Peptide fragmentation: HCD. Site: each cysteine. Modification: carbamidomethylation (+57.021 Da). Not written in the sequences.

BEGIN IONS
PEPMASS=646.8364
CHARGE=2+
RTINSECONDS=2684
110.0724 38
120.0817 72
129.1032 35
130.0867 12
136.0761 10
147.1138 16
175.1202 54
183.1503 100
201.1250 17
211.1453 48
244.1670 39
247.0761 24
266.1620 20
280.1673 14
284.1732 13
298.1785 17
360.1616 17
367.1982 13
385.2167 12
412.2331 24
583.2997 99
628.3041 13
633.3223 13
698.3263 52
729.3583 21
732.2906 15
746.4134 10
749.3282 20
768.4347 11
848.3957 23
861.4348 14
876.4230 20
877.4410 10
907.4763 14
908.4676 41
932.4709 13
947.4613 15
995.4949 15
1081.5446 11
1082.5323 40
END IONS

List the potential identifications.
PLSSPLN[Deamidated]GVHDR
Assignment confidence: 99%

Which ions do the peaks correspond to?
175.1202 y1 | 583.2997 y5 | 698.3263 y6 | 908.4676 y8 | 995.4949 y9 | 1082.5323 y10 | 211.1453 b2 | 298.1785 b3 | 280.1673 b3-H2O | 367.1982 b4-H2O | 183.1503 a2 | 201.1250 internal LS | 110.0724 Imm-H

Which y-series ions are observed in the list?
y1, y5, y6, y8, y9 and y10.

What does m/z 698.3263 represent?
m/z 698.3263 = y6; the last 6 residues (NGVHDR), charge 1+.